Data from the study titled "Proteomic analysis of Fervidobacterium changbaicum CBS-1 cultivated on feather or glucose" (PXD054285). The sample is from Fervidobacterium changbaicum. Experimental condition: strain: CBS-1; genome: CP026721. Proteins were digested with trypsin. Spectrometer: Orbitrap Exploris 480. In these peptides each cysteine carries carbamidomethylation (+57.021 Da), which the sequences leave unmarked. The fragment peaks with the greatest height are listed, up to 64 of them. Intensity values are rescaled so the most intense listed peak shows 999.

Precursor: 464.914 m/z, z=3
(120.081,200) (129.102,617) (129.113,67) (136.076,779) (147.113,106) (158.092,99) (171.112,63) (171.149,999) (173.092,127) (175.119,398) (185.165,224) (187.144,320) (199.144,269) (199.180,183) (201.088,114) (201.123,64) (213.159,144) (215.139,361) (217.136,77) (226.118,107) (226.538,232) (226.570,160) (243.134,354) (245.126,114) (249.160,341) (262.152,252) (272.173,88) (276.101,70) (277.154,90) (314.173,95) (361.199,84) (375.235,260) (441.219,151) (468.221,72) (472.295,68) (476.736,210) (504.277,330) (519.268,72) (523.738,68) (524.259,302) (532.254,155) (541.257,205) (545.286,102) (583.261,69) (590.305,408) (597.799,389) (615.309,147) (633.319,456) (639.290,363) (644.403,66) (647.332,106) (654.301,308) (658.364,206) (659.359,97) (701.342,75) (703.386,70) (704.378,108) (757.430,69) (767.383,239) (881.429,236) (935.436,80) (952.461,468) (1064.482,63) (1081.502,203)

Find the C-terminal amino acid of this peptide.
The residue is arginine (R).

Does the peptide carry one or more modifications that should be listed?
No reportable modification.

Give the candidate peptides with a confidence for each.
#1 VVLEANKDYWR: 99%

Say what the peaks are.
175.119 = y1 | 361.199 = y2 | 524.259 = y3 | 639.290 = y4 | 767.383 = y5 | 881.429 = y6 | 441.219 = y6²⁺ | 952.461 = y7 | 476.736 = y7²⁺ | 1081.502 = y8 | 541.257 = y8²⁺ | 597.799 = y9²⁺ | 647.332 = y10²⁺ | 199.144 = b2 | 158.092 = y1-NH3 | 935.436 = y7-NH3 | 468.221 = y7-NH3²⁺ | 1064.482 = y8-NH3 | 532.254 = y8-H2O²⁺ | 171.149 = a2 | 173.092 = EA-CO internal | 185.165 = VL-CO internal | 201.088 = EA internal | 213.159 = VL internal | 215.139 = LE-CO internal | 243.134 = LE internal | 314.173 = LEA internal | 129.113 = R immonium | 136.076 = Y immonium
Probably mixed in: KMIVEGVEEISR [z=3] - 262.152 = y2 | 375.235 = y3 | 472.295 = b4 | 504.277 = y4 | 633.319 = y5 | 757.430 = b7